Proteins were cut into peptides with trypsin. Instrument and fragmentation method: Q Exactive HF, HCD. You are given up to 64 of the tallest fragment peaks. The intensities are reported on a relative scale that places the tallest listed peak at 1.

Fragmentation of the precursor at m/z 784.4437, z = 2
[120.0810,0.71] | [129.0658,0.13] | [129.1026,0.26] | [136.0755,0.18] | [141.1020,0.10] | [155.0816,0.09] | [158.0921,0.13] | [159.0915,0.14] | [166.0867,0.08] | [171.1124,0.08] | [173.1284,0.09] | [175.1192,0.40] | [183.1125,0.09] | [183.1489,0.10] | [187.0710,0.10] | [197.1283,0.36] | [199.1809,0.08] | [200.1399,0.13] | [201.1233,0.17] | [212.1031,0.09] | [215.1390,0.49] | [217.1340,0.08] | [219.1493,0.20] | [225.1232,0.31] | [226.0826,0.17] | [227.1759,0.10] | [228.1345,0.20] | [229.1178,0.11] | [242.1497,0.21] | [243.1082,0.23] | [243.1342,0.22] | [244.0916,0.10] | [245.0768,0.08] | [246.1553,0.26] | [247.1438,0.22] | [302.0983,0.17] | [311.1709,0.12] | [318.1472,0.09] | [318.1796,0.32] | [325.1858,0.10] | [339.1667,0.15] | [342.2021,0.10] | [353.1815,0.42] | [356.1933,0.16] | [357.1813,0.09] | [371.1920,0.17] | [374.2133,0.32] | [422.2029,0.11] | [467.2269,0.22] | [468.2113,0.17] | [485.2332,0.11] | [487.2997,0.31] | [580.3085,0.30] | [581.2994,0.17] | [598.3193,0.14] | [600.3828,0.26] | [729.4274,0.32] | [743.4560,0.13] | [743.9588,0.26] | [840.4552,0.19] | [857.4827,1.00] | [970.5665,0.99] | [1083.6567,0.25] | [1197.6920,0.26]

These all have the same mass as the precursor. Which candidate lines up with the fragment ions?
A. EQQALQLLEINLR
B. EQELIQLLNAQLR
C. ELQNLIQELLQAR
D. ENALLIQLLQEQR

Which one? C, ELQNLIQELLQAR. The b and y ion matches total 1 for A, 2 for B, 14 for C and 2 for D.

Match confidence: almost certain
Fragment matches: 175.1192 -> y1+ +R | 246.1553 -> y2+ +A | 374.2133 -> y3+ +Q | 487.2997 -> y4+ +L | 600.3828 -> y5+ +L | 729.4274 -> y6+ +E | 857.4827 -> y7+ +Q | 970.5665 -> y8+ +I | 1083.6567 -> y9+ +L | 1197.6920 -> y10+ +N | 243.1342 -> b2+ +EL | 371.1920 -> b3+ +Q | 485.2332 -> b4+ +N | 598.3193 -> b5+ +L | 158.0921 -> y1-NH3+ | 840.4552 -> y7-NH3+ | 225.1232 -> b2-H2O+ | 353.1815 -> b3-H2O+ | 467.2269 -> b4-H2O+ | 468.2113 -> b4-NH3+ | 580.3085 -> b5-H2O+ | 581.2994 -> b5-NH3+ | 215.1390 -> a2+ | 199.1809 -> int. LI-CO | 200.1399 -> int. NL-CO | 227.1759 -> int. LI | 228.1345 -> int. NL | 242.1497 -> int. LQ | 243.1082 -> int. QN | 356.1933 -> int. LQN